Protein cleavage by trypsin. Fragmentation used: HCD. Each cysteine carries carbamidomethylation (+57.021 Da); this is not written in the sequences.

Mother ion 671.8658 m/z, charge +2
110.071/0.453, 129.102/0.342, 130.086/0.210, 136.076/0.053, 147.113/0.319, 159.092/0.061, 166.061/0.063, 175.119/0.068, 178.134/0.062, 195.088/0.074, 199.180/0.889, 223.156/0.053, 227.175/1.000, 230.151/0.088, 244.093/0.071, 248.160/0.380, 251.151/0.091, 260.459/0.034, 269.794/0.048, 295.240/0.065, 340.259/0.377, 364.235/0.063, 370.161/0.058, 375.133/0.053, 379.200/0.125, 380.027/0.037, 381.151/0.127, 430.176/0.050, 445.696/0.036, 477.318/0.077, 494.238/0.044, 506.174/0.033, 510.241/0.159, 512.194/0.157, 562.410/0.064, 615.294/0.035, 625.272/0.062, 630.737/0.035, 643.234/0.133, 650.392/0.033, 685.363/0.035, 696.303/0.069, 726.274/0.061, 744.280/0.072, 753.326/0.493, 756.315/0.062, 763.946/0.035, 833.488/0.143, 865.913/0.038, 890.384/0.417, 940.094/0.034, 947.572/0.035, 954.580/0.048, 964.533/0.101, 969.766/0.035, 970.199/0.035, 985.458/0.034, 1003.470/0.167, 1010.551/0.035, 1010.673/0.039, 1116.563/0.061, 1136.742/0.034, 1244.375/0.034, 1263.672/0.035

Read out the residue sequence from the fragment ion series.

From precursor m/z 671.8658 and charge 2+, the neutral mass comes to 1341.717 Da.

y series, read from the C-terminus, starting from water plus a proton (19.018):
y1 147.113: +128.095 = K
y2 248.160: +101.047 = T
y3 379.200: +131.040 = M
y4 510.241: +131.041 = M
y5 625.272: +115.031 = D
y6 696.303: +71.031 = A
y7 753.326: +57.023 = G
y8 890.384: +137.058 = H
y9 1003.470: +113.086 = L/I
y10 1116.563: +113.093 = L/I
Taking the last y ion from MH+ leaves 226.16 = possibly L/I + L/I

The b-ion series, read from the N-terminus, with a start of 1.007 (one proton):
b2 227.175: +226.168 = possibly L/I + L/I
b3 340.259: +113.084 = L/I
b ion 833.488: +493.229 = residues not identified by this step
b ion 964.533: +131.045 = M
Subtract the last b ion from the whole peptide (MH+, less water): 360.18 = residues not identified by this step

Combined: <gap 226.168>LLHGADMMTK. These steps give only the mass of each gap. Read L as L or I.

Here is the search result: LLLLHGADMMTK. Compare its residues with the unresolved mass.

Gap 226.168 -> LL (226.168)
Its calculated mass is 1341.715 Da, and the precursor gives 1341.717.

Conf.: very strong, 99%
Ion assignments: 110.07 is Imm-H, 129.10 is y1-18, 130.09 is y1-17, 147.11 is y1, 195.09 is internal HG, 199.18 is a2, 223.16 is internal LH-28, 227.18 is b2, 230.15 is y2-18, 244.09 is internal GAD, 248.16 is y2, 251.15 is internal LH, 340.26 is b3, 364.24 is internal LLH, 375.13 is internal GADM, 379.20 is y3, 381.15 is internal HGAD, 445.70 is y8^2, 477.32 is internal LLLH, 510.24 is y4, 625.27 is y5, 696.30 is y6, 753.33 is y7, 833.49 is b8, 890.38 is y8, 964.53 is b9, 985.46 is y9-18, 1003.47 is y9, 1116.56 is y10